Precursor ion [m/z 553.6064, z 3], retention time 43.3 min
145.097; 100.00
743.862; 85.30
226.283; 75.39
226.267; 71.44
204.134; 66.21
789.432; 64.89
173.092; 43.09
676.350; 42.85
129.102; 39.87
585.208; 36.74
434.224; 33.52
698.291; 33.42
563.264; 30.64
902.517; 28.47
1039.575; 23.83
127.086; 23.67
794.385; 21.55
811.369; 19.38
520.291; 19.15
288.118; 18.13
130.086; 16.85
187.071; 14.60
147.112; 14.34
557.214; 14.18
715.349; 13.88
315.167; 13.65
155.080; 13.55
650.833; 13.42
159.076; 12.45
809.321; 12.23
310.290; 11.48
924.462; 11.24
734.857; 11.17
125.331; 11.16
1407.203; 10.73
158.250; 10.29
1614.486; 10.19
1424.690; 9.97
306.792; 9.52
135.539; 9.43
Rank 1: ATGETC(cam)HIIIETEGK, 99%
Chemical formula: C69H115N19O26S
Bond coverage: 12 of 14
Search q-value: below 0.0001
Precursor neutral mass: 1657.797 Da
Order not shown by the fragments: T5-C6, T12-E13
Ion assignments: 129.102 is y1-H2O | 130.086 is y1-NH3 | 145.097 is a2 | 147.112 is y1 | 155.080 is b2-H2O | 159.076 is int(TG) | 173.092 is b2 | 187.071 is int(GE) | 204.134 is y2 | 288.118 is int(TGE) | 315.167 is y3-H2O | 434.224 is y4 | 520.291 is y9++ | 563.264 is y5 | 650.833 is y11++ | 676.350 is y6 | 715.349 is y12++ | 734.857 is y13-H2O++ | 743.862 is y13++ | 789.432 is y7 | 794.385 is y14++ | 902.517 is y8 | 1039.575 is y9

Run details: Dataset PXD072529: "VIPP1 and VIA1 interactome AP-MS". Species in the dataset: Synechocystis sp. PCC 6803 and Chlamydomonas reinhardtii. Sample conditions: extract: co-immunoprecipitation eluate, in-gel trypsin digest. The protease here was trypsin. Peptide fragmentation: HCD.